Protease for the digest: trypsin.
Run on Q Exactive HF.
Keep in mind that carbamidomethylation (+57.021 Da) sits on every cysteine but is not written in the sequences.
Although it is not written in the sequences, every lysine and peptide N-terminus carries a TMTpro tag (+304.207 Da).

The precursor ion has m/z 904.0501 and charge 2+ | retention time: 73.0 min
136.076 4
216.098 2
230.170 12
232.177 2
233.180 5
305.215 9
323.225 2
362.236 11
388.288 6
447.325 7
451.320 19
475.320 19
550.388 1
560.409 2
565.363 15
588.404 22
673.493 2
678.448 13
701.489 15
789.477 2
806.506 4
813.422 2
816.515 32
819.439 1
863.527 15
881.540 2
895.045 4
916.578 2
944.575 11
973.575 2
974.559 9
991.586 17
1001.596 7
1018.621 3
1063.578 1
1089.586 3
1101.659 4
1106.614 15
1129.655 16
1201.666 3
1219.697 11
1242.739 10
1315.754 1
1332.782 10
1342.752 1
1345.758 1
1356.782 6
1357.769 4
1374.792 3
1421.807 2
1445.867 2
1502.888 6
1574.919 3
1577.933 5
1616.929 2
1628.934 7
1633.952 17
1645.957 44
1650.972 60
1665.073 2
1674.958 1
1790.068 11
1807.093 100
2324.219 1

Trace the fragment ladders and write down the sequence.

The precursor has m/z 904.0501 and charge 2+, which gives a neutral mass of 1806.086 Da.

y series, read from the C-terminus, starting from water plus a proton (19.018):
y1 451.320: +432.302 = K(+304.21)
y2 565.363: +114.043 = N
y3 678.448: +113.085 = L/I
y4 806.506: +128.058 = Q
y5 863.527: +57.021 = G
y6 991.586: +128.059 = Q
y7 1106.614: +115.028 = D
y8 1219.697: +113.083 = L/I
y9 1332.782: +113.085 = L/I
y10 1445.867: +113.085 = L/I
End of the y ladder to MH+: 361.23 = G with the terminal +304.21

Reading the b ions from the N-terminus, with a proton (1.007) as the start:
b1 362.236: +361.229 = G with the terminal +304.21
b2 475.320: +113.084 = L/I
b3 588.404: +113.084 = L/I
b4 701.489: +113.085 = L/I
b5 816.515: +115.026 = D
b6 944.575: +128.060 = Q
b7 1001.596: +57.021 = G
b8 1129.655: +128.059 = Q
b9 1242.739: +113.084 = L/I
b10 1356.782: +114.043 = N
Last b ion to whole peptide (MH+, less water): 432.30 = K(+304.21)

The matched peptide is GILLDQGQLNK, calculated mass 1806.086 Da. These steps cannot tell L from I.

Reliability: very high, 99%
Interpreted peaks: 305.215 = whole tag, 362.236 = b1, 447.325 = a2, 451.320 = y1, 475.320 = b2, 560.409 = a3, 565.363 = y2, 588.404 = b3, 673.493 = a4, 678.448 = y3, 701.489 = b4, 789.477 = y4-NH3, 806.506 = y4, 816.515 = b5, 863.527 = y5, 895.045 = precursor-H2O++, 916.578 = a6, 944.575 = b6, 974.559 = y6-NH3, 991.586 = y6, 1001.596 = b7, 1089.586 = y7-NH3, 1101.659 = a8, 1106.614 = y7, 1129.655 = b8, 1219.697 = y8, 1242.739 = b9, 1315.754 = y9-NH3, 1332.782 = y9, 1356.782 = b10, 1445.867 = y10, 1807.093 = precursor